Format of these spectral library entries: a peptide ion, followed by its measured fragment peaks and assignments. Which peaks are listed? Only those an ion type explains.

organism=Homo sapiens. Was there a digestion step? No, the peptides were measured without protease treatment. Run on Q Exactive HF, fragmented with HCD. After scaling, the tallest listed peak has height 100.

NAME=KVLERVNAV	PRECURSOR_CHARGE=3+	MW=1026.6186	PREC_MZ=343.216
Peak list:
72.08 [100%] [imm V] 84.05 [1%] [imm E-18] 84.08 [44%] [imm K-17] 86.10 [18%] [imm L/I] 87.06 [3%] [imm N] 101.11 [3%] [a1]
102.06 [2%] [imm E] 118.09 [30%] [y1] 185.17 [2%] [VL-28 internal] 189.12 [3%] [y2] 210.16 [1%] [b2-18] 211.14 [3%] [b2-17]
213.16 [1%] [VL internal] 228.17 [3%] [b2] 305.19 [3%] [b5-17^2] 313.70 [2%] [b5^2] 354.72 [2%] [b6-17^2] 363.24 [2%] [b6^2]
399.24 [1%] [LER internal] 411.75 [11%] [b7-17^2] 420.26 [11%] [b7^2] 447.27 [3%] [b8-17^2] 455.78 [3%] [b8^2] 498.31 [1%] [VLER internal]
782.45 [2%] [y7-18] 839.51 [2%] [b7]
END
Chance of being right: 99%

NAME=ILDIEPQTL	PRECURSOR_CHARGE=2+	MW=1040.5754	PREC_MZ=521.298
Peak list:
74.06 [16%] [imm T] 84.05 [7%] [imm E-18] 86.10 [100%] [imm L/I] 101.07 [4%] [imm Q] 102.06 [3%] [imm E] 132.10 [24%] [y1]
199.18 [34%] [a2] 215.14 [7%] [y2-18] 227.18 [14%] [b2] 233.15 [22%] [y2] 309.16 [4%] [PQT-18 internal] 327.17 [9%] [PQT internal]
342.20 [17%] [b3] 343.20 [3%] [y3-18] 358.16 [6%] [DIE internal] 427.29 [3%] [a4] 440.25 [18%] [y4-18] 441.23 [4%] [y4-17]
455.29 [4%] [b4] 458.26 [9%] [y4] 471.25 [8%] [LDIE internal] 584.33 [5%] [b5]
END
Chance of being right: 99%